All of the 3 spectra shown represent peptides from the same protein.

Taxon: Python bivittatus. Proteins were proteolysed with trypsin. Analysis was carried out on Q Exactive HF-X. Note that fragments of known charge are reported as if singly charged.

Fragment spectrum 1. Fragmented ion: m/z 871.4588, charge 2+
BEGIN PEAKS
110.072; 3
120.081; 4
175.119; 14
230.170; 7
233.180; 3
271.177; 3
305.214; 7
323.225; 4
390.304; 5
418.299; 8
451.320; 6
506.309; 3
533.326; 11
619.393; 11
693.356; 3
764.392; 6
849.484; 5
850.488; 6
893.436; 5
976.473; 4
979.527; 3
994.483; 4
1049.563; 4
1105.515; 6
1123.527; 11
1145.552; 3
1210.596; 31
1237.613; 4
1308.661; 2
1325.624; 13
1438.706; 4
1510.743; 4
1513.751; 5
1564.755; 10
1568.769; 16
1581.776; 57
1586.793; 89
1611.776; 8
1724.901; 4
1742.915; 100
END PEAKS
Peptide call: [+304.2071]-LDC[+57.0215]AETEIAFLR (confidence 0.99)
Annotated peaks:
  175.119 y1
  506.309 y4
  619.393 y5
  849.484 y7
  1049.563 y9
  418.299 b1
  533.326 b2
  693.356 b3
  764.392 b4
  893.436 b5
  994.483 b6
  1123.527 b7
  271.177 y2-17
  976.473 b6-18
  1105.515 b7-18
  390.304 a1
  120.081 imm. F
  305.214 cleaved tag

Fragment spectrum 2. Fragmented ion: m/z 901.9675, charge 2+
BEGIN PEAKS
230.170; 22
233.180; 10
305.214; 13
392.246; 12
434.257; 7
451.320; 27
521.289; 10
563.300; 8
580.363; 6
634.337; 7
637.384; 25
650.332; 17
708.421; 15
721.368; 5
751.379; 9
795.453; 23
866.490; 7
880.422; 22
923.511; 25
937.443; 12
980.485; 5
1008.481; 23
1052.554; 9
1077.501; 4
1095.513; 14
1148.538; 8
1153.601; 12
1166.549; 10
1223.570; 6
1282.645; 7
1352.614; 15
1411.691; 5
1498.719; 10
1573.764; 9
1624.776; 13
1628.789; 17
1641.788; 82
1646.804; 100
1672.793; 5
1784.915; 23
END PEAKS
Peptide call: [+304.2071]-SEETEGASAGEK[+304.2071] (confidence 0.99)
Annotated peaks:
  451.320 y1
  580.363 y2
  637.384 y3
  708.421 y4
  795.453 y5
  866.490 y6
  923.511 y7
  1052.554 y8
  1153.601 y9
  1282.645 y10
  1411.691 y11
  392.246 b1
  521.289 b2
  650.332 b3
  751.379 b4
  880.422 b5
  937.443 b6
  1008.481 b7
  1095.513 b8
  1166.549 b9
  1223.570 b10
  1352.614 b11
  1077.501 b8-18
  1148.538 b9-18
  980.485 a7
  305.214 cleaved tag

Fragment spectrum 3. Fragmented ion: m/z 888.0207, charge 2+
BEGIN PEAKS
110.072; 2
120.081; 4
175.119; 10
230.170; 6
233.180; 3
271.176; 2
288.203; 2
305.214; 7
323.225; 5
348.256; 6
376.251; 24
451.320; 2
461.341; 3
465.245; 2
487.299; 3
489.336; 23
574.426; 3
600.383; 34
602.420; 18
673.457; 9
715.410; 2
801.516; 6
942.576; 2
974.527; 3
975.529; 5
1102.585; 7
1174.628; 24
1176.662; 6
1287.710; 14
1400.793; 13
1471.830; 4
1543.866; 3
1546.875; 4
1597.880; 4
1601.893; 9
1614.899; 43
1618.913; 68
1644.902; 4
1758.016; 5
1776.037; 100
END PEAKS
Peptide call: [+304.2071]-ALIAQSATDIAQIR (confidence 0.99)
Annotated peaks:
  175.119 y1
  288.203 y2
  487.299 y4
  600.383 y5
  715.410 y6
  974.527 y9
  1102.585 y10
  376.251 b1
  489.336 b2
  602.420 b3
  673.457 b4
  801.516 b5
  271.176 y2-17
  348.256 a1
  461.341 a2
  574.426 a3
  305.214 cleaved tag

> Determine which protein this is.
Unconventional myosin-XVIIIb (MYO18B, A0A9F3QTZ1).